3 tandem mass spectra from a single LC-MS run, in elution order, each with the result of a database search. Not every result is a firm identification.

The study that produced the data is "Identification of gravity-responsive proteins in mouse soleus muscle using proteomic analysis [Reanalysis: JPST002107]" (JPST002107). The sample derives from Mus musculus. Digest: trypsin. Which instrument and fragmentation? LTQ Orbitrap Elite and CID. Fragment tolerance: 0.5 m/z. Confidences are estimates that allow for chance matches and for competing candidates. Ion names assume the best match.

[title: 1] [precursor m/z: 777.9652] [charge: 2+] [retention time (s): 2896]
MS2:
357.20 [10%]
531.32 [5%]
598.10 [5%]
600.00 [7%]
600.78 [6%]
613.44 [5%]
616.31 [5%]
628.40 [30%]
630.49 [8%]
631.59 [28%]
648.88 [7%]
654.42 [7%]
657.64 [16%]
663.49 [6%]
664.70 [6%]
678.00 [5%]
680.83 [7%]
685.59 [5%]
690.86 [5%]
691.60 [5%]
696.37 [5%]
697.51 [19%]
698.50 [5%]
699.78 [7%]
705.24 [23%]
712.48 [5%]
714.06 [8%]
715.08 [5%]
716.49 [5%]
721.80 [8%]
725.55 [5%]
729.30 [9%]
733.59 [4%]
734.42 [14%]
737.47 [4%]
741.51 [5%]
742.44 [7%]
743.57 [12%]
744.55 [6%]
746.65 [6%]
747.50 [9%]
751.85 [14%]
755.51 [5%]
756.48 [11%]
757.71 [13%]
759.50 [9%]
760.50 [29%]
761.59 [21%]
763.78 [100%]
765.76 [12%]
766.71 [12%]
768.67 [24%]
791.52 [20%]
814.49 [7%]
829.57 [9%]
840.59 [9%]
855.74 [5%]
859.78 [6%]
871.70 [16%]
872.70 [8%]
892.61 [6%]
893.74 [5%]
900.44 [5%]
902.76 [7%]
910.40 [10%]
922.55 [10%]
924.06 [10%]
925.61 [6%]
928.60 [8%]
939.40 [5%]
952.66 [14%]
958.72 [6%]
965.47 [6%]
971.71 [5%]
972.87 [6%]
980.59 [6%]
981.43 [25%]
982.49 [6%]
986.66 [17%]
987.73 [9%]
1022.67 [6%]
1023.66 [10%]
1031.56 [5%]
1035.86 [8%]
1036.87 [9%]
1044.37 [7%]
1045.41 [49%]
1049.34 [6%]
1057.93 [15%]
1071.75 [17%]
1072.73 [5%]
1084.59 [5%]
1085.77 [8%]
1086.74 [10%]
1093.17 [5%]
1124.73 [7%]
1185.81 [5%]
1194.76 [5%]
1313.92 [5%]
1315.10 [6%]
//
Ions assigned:
357.20  b_3
613.44  y_5-NH3
630.49  y_5
657.64  y_11^2
721.80  y_12^2
743.57  y_6
744.55  y_6 M+1
871.70  y_7
872.70  y_7 M+1
925.61  b_8
986.66  y_8
987.73  y_8 M+1
1085.77  y_9
1124.73  b_10
1313.92  y_11
What it could be:
1) LQDLVDKLQAK[Carbamidomethyl]VK | 0.35
2) other | 0.65

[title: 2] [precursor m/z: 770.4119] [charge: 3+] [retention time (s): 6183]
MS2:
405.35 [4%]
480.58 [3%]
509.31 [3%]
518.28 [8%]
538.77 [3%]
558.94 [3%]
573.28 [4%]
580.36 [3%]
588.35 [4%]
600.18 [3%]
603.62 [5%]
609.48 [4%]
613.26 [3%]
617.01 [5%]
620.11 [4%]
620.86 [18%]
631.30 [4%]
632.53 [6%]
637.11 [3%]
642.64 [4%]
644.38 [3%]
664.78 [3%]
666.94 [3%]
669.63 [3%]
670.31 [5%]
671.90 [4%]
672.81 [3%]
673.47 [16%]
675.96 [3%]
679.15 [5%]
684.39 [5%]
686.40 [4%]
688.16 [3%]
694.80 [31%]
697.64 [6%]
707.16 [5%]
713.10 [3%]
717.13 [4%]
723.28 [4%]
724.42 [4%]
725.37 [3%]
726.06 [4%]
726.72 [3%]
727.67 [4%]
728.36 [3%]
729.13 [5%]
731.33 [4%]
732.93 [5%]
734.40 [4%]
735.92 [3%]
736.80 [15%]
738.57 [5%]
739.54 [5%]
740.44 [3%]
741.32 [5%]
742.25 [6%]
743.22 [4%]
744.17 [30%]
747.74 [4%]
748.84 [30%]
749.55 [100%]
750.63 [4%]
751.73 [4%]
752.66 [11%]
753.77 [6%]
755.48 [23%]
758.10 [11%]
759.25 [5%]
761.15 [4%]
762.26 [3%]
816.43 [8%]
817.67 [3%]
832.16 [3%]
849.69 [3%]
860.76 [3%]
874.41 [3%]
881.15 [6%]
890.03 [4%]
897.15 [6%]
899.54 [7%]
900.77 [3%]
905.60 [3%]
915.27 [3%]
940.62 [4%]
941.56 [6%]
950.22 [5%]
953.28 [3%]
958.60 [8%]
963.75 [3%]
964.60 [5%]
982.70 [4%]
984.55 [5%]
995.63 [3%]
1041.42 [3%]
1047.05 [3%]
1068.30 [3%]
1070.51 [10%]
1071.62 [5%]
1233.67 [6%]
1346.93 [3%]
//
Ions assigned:
518.28  y_4
631.30  y_5
694.80  y_17^3
741.32  b_7
816.43  y_6
1070.51  b_10
1071.62  b_10 M+1
1233.67  b_11
What it could be:
1) LDLAGRDLTDYLM[Oxidation]K[Carbamidomethyl]ILTER | 0.40
2) other | 0.60

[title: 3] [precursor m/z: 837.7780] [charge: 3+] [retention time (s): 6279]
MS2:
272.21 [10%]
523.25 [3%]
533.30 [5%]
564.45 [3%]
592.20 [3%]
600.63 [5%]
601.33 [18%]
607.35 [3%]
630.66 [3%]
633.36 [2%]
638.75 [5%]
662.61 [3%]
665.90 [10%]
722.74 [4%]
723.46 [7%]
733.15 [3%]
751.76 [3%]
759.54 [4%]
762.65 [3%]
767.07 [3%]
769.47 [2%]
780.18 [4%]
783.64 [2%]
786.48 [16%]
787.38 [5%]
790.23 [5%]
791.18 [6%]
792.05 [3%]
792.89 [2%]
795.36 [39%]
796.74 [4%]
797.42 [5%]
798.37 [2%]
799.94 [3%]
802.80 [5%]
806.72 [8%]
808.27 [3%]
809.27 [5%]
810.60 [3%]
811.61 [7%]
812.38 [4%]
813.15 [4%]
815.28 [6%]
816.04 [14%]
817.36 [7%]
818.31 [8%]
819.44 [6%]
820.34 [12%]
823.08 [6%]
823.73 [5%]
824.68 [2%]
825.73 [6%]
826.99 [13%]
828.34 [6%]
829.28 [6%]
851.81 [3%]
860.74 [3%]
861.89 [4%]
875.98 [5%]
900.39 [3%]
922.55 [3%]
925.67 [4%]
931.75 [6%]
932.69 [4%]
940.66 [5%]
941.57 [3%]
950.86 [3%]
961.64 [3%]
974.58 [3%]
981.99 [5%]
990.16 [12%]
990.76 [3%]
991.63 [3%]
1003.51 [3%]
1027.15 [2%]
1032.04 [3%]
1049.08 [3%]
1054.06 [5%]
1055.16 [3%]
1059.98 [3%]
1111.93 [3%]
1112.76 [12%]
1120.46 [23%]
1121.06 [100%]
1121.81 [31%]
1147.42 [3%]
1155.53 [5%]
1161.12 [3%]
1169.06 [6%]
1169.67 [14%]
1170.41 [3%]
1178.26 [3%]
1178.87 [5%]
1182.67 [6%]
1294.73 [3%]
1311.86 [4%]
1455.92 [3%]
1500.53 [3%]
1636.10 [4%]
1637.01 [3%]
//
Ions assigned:
272.21  b_2
533.30  y_4
601.33  y_10^2
786.48  y_13^2
791.18  b_13^2
811.61  b_7
922.55  b_8-H2O
925.67  b_16^2
940.66  b_8
941.57  b_8 M+1
990.16  b_17^2
1121.06  y_19^2
1178.26  y_20^2
1182.67  b_10
What it could be:
1) RN[Deamidated]NLLQAELEELRAVVEQTER | 0.80
2) RNNLLQ[Deamidated]AELEELRAVVEQTER | 0.10
3) RNN[Deamidated]LLQAELEELRAVVEQTER | 0.05
Localization is not certain.